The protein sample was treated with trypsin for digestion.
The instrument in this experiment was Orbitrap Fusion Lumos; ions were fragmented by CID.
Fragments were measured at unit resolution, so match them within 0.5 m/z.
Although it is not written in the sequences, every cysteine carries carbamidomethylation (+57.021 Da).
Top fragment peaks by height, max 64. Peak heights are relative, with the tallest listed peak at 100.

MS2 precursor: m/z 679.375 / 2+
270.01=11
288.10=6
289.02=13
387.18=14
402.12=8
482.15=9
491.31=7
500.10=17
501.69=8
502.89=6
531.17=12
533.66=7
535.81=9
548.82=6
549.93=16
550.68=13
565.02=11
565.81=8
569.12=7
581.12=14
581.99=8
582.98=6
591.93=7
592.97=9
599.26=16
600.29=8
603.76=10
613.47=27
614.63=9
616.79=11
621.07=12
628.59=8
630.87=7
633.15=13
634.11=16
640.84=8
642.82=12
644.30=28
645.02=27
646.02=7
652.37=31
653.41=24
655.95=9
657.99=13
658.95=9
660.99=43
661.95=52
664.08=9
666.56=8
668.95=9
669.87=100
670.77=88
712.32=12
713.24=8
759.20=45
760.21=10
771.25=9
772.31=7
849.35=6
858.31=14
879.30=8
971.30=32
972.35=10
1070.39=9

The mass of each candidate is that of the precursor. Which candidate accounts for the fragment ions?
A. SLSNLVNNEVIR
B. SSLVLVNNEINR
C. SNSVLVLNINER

B
Matches (b and y ions) = 7 for A, 15 for B and 7 for C.

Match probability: 99%
Peak annotations:
270.01,b3-H2O
288.10,b3
289.02,y2
387.18,b4
402.12,y3
482.15,b5-H2O
500.10,b5
531.17,y4
535.81,y9 2+
581.12,b6-H2O
599.26,b6
600.29,b6 isotope
645.02,y5
646.02,y5 isotope
759.20,y6
760.21,y6 isotope
858.31,y7
971.30,y8
972.35,y8 isotope
1070.39,y9